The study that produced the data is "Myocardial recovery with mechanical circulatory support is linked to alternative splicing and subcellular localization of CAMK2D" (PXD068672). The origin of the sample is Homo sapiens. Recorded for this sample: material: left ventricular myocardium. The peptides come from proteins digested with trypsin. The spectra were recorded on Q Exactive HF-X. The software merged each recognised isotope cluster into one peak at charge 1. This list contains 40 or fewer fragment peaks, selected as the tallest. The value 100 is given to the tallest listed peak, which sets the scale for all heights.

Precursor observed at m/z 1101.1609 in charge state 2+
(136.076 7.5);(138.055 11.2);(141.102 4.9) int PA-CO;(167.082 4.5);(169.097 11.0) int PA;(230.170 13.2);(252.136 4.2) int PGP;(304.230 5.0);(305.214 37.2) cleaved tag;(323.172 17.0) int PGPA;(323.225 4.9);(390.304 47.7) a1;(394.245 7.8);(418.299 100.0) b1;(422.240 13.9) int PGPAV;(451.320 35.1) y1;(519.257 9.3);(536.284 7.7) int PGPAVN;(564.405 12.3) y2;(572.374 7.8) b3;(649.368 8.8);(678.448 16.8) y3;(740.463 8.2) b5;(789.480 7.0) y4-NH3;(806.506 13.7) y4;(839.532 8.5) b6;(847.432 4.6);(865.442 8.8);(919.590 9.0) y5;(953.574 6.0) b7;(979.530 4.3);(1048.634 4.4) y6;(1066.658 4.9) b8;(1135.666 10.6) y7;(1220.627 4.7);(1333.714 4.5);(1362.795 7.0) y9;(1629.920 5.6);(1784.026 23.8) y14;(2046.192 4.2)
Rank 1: [TMTpro]-LPGPAVNLSEIQNIK[TMTpro], 0.99
Modifications: a TMTpro tag on the N-terminus and a TMTpro tag on K15
Chemical formula: C87[13C]14H171N21[15N]4O28
Matched intensity: 79%
Taxon: Homo sapiens